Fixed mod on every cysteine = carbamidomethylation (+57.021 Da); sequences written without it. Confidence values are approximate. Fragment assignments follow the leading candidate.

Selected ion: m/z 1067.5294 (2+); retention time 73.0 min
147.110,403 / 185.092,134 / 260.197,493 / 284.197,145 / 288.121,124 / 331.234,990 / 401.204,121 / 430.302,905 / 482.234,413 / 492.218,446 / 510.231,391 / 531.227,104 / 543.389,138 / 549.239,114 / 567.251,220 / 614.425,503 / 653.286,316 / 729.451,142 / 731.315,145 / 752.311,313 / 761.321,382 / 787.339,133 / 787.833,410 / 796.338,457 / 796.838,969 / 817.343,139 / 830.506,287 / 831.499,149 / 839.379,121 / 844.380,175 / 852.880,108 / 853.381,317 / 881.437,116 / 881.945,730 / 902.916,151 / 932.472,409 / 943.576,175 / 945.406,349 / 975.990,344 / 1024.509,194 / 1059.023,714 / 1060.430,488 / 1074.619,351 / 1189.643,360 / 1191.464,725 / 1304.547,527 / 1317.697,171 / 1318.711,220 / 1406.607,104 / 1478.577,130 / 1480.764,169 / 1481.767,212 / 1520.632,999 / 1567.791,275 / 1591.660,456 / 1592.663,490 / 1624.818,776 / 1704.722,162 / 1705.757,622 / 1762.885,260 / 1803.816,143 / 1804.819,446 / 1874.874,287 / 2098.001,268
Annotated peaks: y1+ +K = 147.110, y2+ +L = 260.197, y3+ +A = 331.234, y4+ +V = 430.302, y5+ +I = 543.389, y6+ +A = 614.425, y7+ +D = 729.451, y8+ +T = 830.506, y9+ +I = 943.576, y10+ +M = 1074.619, y11+ +D = 1189.643, y12+ +Q = 1317.697, y13+ +Y = 1480.764, y14+ +S = 1567.791, y15+ +G = 1624.818, y16++ +H = 881.437, b2+ +SP = 185.092, b5+ +STH = 510.231, b6+ +G = 567.251, b8+ +SY = 817.343, b9+ +Q = 945.406, b10+ +D = 1060.430, b11+ +M = 1191.464, b12+ +I = 1304.547, b14+ +TD = 1520.632, b15+ +A = 1591.660, b15++ = 796.338, b16+ +I = 1704.722, b16++ = 852.880, b17+ +V = 1803.816, b18+ +A = 1874.874, b5-H2O+ = 492.218, b6-H2O+ = 549.239, b14-NH3++ = 752.311, b15-H2O++ = 787.339, b15-NH3++ = 787.833, b16-NH3++ = 844.380, a5+ = 482.234, precursor-NH3++ = 1059.023, int AIV = 284.197, int TDA = 288.121, int ITDA = 401.204, y12+ 13C = 1318.711, y13+ 13C = 1481.767, b15+ 13C = 1592.663
Sequences that fit:
  SPSTHGSYQDMITDAIVALK 0.99
Elemental formula: C92H148N24O32S
Monoisotopic mass: 2133.0412 Da
Precursor error: +1.4 ppm
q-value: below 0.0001
From protein: Histone H1 (SMACR_05926, A0A8S8ZTV5)
Neutral mass: 2133.044 Da
Residues the ladder does not order: S1-P2, S3-T4

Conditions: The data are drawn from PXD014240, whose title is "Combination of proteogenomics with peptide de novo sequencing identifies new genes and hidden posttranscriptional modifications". The sample analysed here came from Sordaria macrospora. The enzyme used for digestion was trypsin.